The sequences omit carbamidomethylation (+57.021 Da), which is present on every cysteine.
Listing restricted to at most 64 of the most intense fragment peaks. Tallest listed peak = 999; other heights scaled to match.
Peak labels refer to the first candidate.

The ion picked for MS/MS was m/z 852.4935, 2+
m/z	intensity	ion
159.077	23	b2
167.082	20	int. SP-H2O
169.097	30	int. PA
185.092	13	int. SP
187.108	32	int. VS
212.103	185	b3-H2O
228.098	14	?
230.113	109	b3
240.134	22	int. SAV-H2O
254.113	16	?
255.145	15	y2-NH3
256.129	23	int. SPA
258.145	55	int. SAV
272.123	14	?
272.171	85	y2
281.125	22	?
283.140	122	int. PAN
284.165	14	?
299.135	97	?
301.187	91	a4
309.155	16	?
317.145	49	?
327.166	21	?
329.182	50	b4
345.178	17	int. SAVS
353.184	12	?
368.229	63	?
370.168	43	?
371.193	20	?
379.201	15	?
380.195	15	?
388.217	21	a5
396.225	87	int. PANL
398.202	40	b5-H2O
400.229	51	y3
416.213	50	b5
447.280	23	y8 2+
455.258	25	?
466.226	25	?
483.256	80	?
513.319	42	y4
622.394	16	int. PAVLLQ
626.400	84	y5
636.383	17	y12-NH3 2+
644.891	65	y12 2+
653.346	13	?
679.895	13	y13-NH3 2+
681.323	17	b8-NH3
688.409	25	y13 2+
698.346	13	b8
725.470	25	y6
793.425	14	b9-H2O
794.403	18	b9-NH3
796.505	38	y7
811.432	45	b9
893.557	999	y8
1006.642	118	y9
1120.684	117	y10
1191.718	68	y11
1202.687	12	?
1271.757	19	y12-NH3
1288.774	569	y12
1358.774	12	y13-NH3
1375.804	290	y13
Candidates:
- ASAVSPANLPAVLLQPR: near certain, 99%
Mods: none | Calculated monoisotopic mass: 1702.9730 Da | Error: -0.3 ppm | Measured neutral mass: 1702.972 Da | Order not shown by the fragments: A1-S2, P16-R17

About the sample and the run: Recorded for this sample: run type: standard. How were the ions fragmented? By HCD. Source: synthetic peptides.